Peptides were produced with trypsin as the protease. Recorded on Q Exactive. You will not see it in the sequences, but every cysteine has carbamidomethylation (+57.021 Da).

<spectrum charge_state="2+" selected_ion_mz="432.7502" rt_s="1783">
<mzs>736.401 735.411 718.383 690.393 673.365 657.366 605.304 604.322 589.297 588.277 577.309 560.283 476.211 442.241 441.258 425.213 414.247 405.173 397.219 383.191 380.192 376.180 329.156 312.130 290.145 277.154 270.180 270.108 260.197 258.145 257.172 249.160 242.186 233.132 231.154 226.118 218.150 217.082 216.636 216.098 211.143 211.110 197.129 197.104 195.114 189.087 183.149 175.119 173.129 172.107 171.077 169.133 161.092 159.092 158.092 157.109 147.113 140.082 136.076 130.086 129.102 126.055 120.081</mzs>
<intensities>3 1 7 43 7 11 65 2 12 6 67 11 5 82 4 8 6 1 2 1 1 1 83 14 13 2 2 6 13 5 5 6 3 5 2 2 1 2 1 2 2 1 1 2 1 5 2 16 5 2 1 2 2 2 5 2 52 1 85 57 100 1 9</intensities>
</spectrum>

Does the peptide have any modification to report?
None to report.

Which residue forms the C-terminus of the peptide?
Lysine (K)

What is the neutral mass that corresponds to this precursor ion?
A neutral mass of 863.486 Da follows from (m/z − 1.00728) × 2.

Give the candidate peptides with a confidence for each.
RGDLYLK
ID confidence: good, 90%
Could also be: -

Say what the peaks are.
147.113 y1; 260.197 y2; 329.156 b3; 442.241 b4; 605.304 b5; 718.383 b6; 129.102 y1-H2O; 130.086 y1-NH3; 242.186 y2-H2O; 197.104 b2-NH3; 312.130 b3-NH3; 425.213 b4-NH3; 588.277 b5-NH3; 414.247 a4; 577.309 a5; 690.393 a6; 249.160 int. LY-CO; 277.154 int. LY; 136.076 imm(Y)

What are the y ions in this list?
y1 and y2.

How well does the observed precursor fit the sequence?
Theory gives m/z 432.7505; the error is then -0.8 ppm.

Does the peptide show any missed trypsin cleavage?
Total missed: 1 (after R1).

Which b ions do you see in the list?
b3, b4, b5 and b6.